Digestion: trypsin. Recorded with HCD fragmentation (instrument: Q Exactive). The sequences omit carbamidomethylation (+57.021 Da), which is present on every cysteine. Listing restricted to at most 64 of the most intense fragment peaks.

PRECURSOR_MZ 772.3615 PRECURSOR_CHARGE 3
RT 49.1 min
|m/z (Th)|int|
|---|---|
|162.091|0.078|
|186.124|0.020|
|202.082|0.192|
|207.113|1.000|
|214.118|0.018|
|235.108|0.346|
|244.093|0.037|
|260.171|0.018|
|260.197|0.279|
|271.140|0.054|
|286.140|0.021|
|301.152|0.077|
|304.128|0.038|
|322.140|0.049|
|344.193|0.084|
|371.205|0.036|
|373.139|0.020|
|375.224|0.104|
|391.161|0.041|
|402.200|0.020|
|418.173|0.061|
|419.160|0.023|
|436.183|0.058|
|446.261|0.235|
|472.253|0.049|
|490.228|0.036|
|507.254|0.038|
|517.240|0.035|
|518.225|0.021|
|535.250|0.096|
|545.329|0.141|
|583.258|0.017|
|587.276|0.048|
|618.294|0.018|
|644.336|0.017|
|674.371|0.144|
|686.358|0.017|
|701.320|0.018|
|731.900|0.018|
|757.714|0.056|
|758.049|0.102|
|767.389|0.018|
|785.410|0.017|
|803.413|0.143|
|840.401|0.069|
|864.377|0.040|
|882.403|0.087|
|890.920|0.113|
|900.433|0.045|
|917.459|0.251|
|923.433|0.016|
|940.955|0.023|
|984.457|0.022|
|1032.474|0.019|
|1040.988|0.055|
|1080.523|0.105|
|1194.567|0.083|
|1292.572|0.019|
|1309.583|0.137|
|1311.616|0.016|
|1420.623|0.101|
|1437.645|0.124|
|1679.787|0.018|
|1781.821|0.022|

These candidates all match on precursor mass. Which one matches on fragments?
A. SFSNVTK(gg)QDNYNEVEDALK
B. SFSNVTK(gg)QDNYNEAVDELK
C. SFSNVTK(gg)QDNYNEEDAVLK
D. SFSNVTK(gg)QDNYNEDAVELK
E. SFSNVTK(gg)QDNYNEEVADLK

Answer: E

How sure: 0.99
Fragment ions:
186.124: int NV-CO
202.082: int SN
207.113: a2
214.118: int NV
235.108: b2
244.093: int QD
260.197: y2
286.140: int VAD
301.152: int SNV
304.128: b3-H2O
322.140: b3
344.193: int TK(gg)
371.205: int K(gg)Q
375.224: y3
402.200: int SNVT
418.173: b4-H2O
419.160: b4-NH3
436.183: b4
446.261: y4
472.253: int TK(gg)Q
507.254: a5
517.240: b5-H2O
518.225: b5-NH3
535.250: b5
545.329: y5
587.276: int TK(gg)QD
618.294: b10++
674.371: y6
785.410: y7-H2O
803.413: y7
840.401: y13++
882.403: y14-NH3++
890.920: y14++
900.433: y8-NH3
917.459: y8
1032.474: y17-NH3++
1040.988: y17++
1080.523: y9
1194.567: y10
1292.572: y11-NH3
1309.583: y11
1420.623: y12-NH3
1437.645: y12
1679.787: y13